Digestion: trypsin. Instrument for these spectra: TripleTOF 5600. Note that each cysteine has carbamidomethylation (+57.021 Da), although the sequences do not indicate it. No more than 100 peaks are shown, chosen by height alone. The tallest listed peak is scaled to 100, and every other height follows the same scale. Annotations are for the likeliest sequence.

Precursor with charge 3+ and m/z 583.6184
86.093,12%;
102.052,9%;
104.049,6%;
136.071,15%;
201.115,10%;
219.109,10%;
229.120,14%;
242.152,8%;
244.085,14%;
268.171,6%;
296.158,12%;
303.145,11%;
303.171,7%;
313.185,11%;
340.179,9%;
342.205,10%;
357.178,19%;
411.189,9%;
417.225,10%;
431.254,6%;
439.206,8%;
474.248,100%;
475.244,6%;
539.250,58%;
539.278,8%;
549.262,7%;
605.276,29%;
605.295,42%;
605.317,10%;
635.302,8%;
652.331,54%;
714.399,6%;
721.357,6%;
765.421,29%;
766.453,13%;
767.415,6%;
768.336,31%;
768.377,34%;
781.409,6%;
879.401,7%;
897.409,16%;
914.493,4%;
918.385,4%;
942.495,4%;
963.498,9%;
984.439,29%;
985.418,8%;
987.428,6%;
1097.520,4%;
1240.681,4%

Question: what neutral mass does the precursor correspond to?
The m/z less the proton mass (1.00728), all multiplied by 3, is 1747.833 Da.

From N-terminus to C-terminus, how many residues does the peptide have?
It contains 16 residues.

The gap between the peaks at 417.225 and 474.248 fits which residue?
Difference 57.023, in line with glycine (G) (residue mass 57.021).

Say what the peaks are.
417.225: y4
474.248: y5
605.276: y6
303.145: y6²⁺
768.336: y7
897.409: y8
984.439: y9
1097.520: y10
549.262: y10²⁺
296.158: b3
539.250: b5
652.331: b6
765.421: b7
879.401: y8-H2O
635.302: b6-NH3
963.498: b9-H2O
268.171: a3
229.120: DL internal
242.152: LQ internal
342.205: DLL internal
357.178: LQD internal

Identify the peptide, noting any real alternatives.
{"[Gln->pyro-Glu]-QALQDLLSEYMGNAGR": "99%"}